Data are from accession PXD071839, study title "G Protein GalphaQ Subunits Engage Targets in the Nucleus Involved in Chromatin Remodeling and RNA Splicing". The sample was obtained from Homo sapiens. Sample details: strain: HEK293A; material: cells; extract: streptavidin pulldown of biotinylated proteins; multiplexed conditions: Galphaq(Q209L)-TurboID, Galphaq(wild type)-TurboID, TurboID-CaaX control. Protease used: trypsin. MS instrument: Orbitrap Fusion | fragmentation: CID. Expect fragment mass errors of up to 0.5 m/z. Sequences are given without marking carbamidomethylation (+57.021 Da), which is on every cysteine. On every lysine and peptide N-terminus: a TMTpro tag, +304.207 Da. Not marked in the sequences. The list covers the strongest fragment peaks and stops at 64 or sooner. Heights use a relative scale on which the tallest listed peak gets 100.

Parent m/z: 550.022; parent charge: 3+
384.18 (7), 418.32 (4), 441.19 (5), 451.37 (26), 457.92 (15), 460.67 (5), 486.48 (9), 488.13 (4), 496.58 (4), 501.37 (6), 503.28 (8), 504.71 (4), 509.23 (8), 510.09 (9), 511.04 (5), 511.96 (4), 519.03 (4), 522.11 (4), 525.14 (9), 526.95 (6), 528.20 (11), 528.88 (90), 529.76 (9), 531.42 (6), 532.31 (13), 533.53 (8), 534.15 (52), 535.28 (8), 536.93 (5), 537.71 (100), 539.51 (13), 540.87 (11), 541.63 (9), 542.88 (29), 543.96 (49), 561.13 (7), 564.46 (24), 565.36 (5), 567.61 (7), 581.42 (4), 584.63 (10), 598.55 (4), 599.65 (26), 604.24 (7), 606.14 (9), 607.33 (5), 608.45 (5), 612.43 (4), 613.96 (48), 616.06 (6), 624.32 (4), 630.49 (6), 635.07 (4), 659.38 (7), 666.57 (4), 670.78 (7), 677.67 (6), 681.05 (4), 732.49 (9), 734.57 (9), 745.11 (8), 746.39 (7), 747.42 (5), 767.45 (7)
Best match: LLVHM(ox)GLLK
Posterior probability: 99%
Modified residues: oxidation on M5
Molecular formula: C64[13C]14H136N14[15N]4O17S
Intensity explained: 33%
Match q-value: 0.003
Organism: Homo sapiens
Fragment ions:
384.18 7 none
418.32 4 b1
441.19 5 none
451.37 26 y1
457.92 15 b5 2+
460.67 5 none
486.48 9 b6 2+
488.13 4 none
496.58 4 none
501.37 6 none
503.28 8 none
504.71 4 none
509.23 8 none
510.09 9 y6 2+
511.04 5 none
511.96 4 none
519.03 4 none
522.11 4 none
525.14 9 none
526.95 6 none
528.20 11 none
528.88 90 none
529.76 9 none
531.42 6 b2
532.31 13 none
533.53 8 none
534.15 52 b7-H2O 2+
535.28 8 none
536.93 5 none
537.71 100 none
539.51 13 none
540.87 11 none
541.63 9 none
542.88 29 b7 2+
543.96 49 precursor-H2O 3+
561.13 7 none
564.46 24 y2
565.36 5 y2 isotope
567.61 7 none
581.42 4 none
584.63 10 none
598.55 4 none
599.65 26 b8 2+
604.24 7 none
606.14 9 none
607.33 5 none
608.45 5 none
612.43 4 none
613.96 48 none
616.06 6 none
624.32 4 none
630.49 6 b3
635.07 4 none
659.38 7 none
666.57 4 none
670.78 7 none
677.67 6 none
681.05 4 none
732.49 9 none
734.57 9 y4
745.11 8 none
746.39 7 none
747.42 5 none
767.45 7 none